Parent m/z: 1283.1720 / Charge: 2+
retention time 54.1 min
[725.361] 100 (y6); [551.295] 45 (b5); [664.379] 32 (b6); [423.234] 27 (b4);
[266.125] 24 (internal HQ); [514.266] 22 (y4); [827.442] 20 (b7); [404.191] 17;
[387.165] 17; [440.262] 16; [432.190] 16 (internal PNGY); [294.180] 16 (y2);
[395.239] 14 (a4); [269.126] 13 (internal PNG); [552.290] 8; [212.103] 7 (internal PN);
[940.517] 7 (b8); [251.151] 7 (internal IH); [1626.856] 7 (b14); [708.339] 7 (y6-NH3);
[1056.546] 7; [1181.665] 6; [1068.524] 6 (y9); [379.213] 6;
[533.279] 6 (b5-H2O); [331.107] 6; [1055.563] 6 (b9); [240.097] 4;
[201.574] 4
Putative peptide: TAIHQLYLDSNKIETIPNGYFK, firm
PTMs: none
Formula: C118H181N29O35
Precursor error: +0.8 ppm
Neutral mass: 2564.329 Da
Peptide ends: one end was not made by the enzyme
Order not shown by the fragments: T1-H4, S10-I13, T15-I16, P17-N18, G19-Y20, F21-K22

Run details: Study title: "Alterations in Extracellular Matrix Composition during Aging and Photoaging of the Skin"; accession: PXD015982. Sample: Homo sapiens. Cryo-milled skin was extracted step-wise into a cellular fraction (NaCl/CHAPS), a soluble ECM fraction (chaotrope) and an insoluble ECM fraction (CNBr digest). Each fraction was digested by FASP with trypsin and analysed by nanoLC C18 120-min gradient on an LTQ Orbitrap Velos with top-20 CID. Proteolysis was carried out with trypsin. Mass spectrometer: LTQ Orbitrap Velos.